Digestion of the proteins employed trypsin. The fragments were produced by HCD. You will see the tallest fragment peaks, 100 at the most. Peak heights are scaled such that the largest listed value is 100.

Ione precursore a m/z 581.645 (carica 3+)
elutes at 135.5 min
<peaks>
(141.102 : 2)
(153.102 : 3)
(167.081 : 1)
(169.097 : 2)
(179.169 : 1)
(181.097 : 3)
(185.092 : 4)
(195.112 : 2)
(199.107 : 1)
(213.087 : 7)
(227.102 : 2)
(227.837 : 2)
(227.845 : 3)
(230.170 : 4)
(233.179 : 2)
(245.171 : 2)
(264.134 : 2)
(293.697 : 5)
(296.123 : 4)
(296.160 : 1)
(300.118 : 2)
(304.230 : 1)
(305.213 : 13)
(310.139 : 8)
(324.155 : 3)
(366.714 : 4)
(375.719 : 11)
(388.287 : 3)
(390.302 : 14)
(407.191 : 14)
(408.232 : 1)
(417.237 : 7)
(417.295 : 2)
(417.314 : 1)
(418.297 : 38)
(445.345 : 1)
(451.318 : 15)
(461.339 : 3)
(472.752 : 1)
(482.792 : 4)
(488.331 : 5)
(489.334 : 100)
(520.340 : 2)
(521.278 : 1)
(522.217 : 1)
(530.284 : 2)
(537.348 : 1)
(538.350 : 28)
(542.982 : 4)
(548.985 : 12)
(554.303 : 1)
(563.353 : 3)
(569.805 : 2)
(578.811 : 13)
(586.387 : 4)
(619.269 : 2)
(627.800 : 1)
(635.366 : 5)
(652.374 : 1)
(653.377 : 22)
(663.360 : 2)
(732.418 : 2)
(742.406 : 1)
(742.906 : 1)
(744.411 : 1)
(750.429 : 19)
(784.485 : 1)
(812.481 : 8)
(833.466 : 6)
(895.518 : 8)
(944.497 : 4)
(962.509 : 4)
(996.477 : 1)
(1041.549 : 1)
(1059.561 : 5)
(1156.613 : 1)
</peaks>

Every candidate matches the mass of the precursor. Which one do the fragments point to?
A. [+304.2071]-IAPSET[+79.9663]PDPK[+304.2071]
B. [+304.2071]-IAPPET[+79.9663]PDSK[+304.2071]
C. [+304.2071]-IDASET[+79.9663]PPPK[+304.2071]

Choose B, [+304.2071]-IAPPET[+79.9663]PDSK[+304.2071].

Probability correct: 99%
Interpreted peaks:
int AP-CO: 141.102
int AP: 169.097
int PD-CO: 185.092
int PP: 195.112
int PE-CO: 199.107
int PD: 213.087
int PE: 227.102
int PDS: 300.118
whole tag: 305.213
int PPE: 324.155
y4-H2O^2: 366.714
y4^2: 375.719
a1: 390.302
y5-H3PO4^2: 417.237
b1: 418.297
y1: 451.318
a2: 461.339
b2: 489.334
y2-H2O: 520.340
y7-H3PO4^2: 530.284
y2: 538.350
parent-H3PO4^3: 548.985
y8-H3PO4^2: 578.811
b3: 586.387
y8^2: 627.800
y3-H2O: 635.366
y3: 653.377
y4-H2O: 732.418
y4: 750.429
a5: 784.485
b5: 812.481
y5-H3PO4: 833.466
b6-H3PO4: 895.518
y6-H3PO4: 962.509
y7-H3PO4: 1059.561
y8-H3PO4: 1156.613